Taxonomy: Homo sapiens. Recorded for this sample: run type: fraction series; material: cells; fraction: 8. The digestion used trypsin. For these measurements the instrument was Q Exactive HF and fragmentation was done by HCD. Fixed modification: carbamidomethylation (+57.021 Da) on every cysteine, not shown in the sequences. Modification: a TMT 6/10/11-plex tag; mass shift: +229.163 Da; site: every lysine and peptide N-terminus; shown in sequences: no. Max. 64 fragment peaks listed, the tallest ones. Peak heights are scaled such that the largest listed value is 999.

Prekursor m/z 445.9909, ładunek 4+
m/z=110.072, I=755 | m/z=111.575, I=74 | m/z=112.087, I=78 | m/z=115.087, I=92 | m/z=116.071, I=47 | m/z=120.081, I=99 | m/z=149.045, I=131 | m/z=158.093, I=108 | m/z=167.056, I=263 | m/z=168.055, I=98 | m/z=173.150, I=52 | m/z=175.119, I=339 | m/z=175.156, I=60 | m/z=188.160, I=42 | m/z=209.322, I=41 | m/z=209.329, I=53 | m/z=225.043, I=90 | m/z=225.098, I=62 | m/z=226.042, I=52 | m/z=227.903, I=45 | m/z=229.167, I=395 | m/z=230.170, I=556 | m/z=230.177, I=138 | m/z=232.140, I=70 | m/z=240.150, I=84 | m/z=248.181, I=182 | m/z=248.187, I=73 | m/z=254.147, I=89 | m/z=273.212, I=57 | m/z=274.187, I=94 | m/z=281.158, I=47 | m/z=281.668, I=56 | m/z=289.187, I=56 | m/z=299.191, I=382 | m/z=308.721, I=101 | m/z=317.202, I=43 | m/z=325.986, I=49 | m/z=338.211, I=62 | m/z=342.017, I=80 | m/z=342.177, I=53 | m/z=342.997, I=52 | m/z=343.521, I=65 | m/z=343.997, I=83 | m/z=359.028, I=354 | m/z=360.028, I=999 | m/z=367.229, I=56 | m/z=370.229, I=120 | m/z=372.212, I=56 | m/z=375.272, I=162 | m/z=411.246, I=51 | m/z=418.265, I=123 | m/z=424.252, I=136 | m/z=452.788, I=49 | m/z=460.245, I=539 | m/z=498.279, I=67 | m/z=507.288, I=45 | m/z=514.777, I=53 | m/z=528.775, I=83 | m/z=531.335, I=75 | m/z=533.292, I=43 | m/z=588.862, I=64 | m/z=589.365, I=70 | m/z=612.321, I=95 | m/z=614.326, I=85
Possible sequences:
- SFSRPDHLNSHVR - 99%
Molecular formula: C74[13C]4H122N25[15N]O22
Precursor mass error: +0.8 ppm
Share of listed intensity explained: 34%
Bond coverage: 8 of 12
Source protein: Myc-associated zinc finger protein (MAZ, P56270)
What each peak is: y1 = 175.119; y2 = 274.187; y3 = 411.246; y4 = 498.279; y5 = 612.321; b1 = 317.202; b6^2+ = 460.245; b7^2+ = 528.775; y1-NH3 = 158.093; b3-H2O = 533.292; H immonium = 110.072; R-NH3 immonium = 112.087; F immonium = 120.081; intact tag = 230.170